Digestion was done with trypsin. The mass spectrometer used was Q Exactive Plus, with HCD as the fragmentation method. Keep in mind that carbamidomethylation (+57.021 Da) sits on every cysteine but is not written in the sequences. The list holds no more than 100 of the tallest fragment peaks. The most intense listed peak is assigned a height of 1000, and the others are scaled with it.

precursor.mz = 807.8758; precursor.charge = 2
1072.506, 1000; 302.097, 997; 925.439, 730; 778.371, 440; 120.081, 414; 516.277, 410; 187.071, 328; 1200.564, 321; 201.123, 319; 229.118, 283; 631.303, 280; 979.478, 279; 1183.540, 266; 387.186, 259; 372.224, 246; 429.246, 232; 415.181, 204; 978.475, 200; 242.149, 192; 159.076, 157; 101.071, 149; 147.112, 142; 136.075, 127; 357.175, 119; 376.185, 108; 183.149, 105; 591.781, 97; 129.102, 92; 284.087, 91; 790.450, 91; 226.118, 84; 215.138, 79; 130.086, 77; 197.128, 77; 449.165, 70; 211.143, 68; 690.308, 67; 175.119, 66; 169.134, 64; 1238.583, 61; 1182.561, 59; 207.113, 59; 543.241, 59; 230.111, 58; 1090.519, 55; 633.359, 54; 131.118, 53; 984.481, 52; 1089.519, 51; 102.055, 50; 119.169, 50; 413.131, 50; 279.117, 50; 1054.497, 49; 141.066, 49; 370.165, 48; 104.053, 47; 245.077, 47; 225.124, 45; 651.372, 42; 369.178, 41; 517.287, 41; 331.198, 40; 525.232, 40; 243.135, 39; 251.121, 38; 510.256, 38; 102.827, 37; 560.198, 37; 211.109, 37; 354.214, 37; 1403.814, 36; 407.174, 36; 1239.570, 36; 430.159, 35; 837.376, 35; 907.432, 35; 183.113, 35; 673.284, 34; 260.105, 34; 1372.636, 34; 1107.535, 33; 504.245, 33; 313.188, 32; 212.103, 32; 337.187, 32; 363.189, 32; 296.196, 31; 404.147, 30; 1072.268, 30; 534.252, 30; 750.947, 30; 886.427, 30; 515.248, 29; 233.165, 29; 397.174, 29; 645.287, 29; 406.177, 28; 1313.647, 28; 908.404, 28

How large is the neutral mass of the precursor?
It is 1613.737 Da, since (m/z − 1.00728) × 2 gives that value.

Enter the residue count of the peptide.
14 residues long.

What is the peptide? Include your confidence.
GEDLQFFFDSGPQK
Confidence: 99%
Other candidates: none

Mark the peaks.
101.071 imm. Q, 102.055 imm. E, 120.081 imm. F, 129.102 y1-H2O+, 130.086 y1-NH3+, 147.112 y1+, 159.076 a2+, 187.071 b2+, 226.118 int(PQ), 242.149 int(LQ), 245.077 int(ED), 284.087 b3-H2O+, 302.097 b3+, 354.214 y3-H2O+, 357.175 int(DLQ), 372.224 y3+, 387.186 a4+, 397.174 b4-H2O+, 415.181 b4+, 429.246 y4+, 504.245 int(DLQF), 515.248 a5+, 516.277 y5+, 525.232 b5-H2O+, 543.241 b5+, 591.781 y10-H2O++, 631.303 y6+, 673.284 b6-NH3+, 690.308 b6+, 778.371 y7+, 837.376 b7+, 907.432 y8-H2O+, 908.404 y8-NH3+, 925.439 y8+, 1054.497 y9-H2O+, 1072.506 y9+, 1182.561 y10-H2O+, 1183.540 y10-NH3+, 1200.564 y10+, 1313.647 y11+
Looks chimeric with: EVFMQPLEEFSEK (2+), giving 229.118 b2+, 363.189 y3+, 376.185 b3+, 510.256 y4+, 978.475 y8+